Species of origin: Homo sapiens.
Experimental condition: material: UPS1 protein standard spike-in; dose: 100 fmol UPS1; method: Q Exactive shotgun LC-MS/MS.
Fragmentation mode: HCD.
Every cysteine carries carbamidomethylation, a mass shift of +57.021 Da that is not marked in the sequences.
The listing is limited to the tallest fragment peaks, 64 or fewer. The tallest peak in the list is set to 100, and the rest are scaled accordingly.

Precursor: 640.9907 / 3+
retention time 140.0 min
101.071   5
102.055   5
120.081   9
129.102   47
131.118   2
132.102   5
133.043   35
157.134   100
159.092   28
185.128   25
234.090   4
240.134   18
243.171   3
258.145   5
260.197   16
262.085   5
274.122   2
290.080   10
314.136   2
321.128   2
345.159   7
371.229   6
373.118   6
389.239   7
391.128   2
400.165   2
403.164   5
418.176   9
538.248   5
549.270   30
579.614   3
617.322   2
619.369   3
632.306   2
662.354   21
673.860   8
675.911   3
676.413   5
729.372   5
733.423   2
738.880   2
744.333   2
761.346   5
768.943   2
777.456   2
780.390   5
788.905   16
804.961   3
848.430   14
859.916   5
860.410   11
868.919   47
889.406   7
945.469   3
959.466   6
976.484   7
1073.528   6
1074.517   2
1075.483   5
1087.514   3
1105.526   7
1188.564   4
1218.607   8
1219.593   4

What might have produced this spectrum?
1) ALCTEKLEQWLCEKL - very strong, 99%

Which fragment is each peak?
157.134 a2
868.919 y13(2+)
133.043 imm C(cam)
549.270 y4
159.092 imm W
185.128 b2
662.354 y5
240.134 int. EK-H2O
260.197 y2
788.905 y12(2+)
848.430 y6
860.410 y13-NH3(2+)
290.080 int. CE
418.176 int. CEK
1218.607 y9
673.860 y10(2+)
1105.526 y8
976.484 y7
345.159 b3
389.239 y3
371.229 y3-H2O
373.118 int. CTE-H2O
1073.528 b9
959.466 y7-NH3
403.164 int. LCE
780.390 y12-NH3(2+)
859.916 y13-H2O(2+)
258.145 int. EK
262.085 int. CT
102.055 imm E
729.372 y11-H2O(2+)
132.102 y1
101.071 imm Q
234.090 int. CT-CO
945.469 b8
243.171 y2-NH3
579.614 y13(3+)
1087.514 y8-H2O
274.122 int. LC
391.128 int. CTE
400.165 int. CEK-H2O